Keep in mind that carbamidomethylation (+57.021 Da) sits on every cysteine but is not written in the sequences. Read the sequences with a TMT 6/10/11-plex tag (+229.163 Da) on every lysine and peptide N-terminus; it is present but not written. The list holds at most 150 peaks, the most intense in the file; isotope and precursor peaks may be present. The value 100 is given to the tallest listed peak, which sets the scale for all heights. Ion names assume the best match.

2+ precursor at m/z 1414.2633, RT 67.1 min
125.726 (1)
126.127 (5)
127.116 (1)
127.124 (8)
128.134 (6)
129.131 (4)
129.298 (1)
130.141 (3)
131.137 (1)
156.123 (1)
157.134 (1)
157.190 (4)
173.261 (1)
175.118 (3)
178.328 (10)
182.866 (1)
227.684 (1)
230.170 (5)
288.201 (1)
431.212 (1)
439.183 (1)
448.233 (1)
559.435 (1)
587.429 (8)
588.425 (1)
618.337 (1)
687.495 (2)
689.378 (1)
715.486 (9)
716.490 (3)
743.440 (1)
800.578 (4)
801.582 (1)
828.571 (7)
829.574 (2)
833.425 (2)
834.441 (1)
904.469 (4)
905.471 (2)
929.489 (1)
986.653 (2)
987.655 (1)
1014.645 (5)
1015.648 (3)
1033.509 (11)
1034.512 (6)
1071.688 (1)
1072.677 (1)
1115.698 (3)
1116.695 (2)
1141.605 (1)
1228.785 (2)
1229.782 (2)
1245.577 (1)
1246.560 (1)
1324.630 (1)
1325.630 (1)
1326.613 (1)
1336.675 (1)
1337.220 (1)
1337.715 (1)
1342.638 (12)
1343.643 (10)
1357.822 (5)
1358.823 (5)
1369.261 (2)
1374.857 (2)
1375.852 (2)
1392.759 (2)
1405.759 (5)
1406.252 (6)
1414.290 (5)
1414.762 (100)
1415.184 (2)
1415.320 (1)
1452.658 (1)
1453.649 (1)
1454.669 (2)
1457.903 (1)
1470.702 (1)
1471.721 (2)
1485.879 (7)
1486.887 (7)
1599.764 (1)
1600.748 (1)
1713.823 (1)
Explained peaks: 175.118 y1 +R, 288.201 y2 +L, 448.233 y3 +C, 618.337 y5 +AV, 689.378 y6 +A, 833.425 y8 +GS, 904.469 y9 +A, 1033.509 y10 +E, 1245.577 y12 +PD, 1342.638 y13 +P, 1470.702 y14 +Q, 587.429 b1 +K, 715.486 b2 +Q, 828.571 b3 +I, 1014.645 b4 +W, 1115.698 b5 +T, 1228.785 b6 +L, 1357.822 b7 +E, 1485.879 b8 +Q, 431.212 y3-17, 1324.630 y13-18, 1325.630 y13-17, 559.435 a1, 687.495 a2, 800.578 a3, 986.653 a4, 1405.759 precursor-17^2, 439.183 int(PPDE), 230.170 whole tag, 126.127 reporter, 127.124 reporter, 128.134 reporter, 129.131 reporter, 130.141 reporter, 131.137 reporter, 716.490 b2 iso1, 801.582 a3 iso1, 829.574 b3 iso1, 905.471 y9 iso1, 987.655 a4 iso1, 1015.648 b4 iso1, 1034.512 y10 iso1, 1116.695 b5 iso1, 1229.782 b6 iso1, 1343.643 y13 iso1, 1358.823 b7 iso1, 1406.252 precursor-17^2 iso1, 1486.887 b8 iso1
Interpretation: KQIWTLEQPPDEAGSAAVCLR (0.99)
Modifications: only the fixed ones; Chemical formula: C119[13C]8H205N31[15N]2O37S; Monoisotopic mass: 2826.5104 Da; Error: +0.6 ppm; Explained intensity: 54%; Organism: Homo sapiens

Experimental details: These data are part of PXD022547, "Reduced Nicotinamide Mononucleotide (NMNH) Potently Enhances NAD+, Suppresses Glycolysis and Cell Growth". Taxonomy: Homo sapiens. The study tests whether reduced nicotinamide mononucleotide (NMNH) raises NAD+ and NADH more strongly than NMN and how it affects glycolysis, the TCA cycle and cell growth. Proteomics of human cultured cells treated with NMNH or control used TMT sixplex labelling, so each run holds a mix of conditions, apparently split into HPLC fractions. Conditions of this sample: material: cultured cells. The peptides result from digestion with trypsin. The spectra come from Orbitrap Fusion Lumos, and fragmentation was by HCD.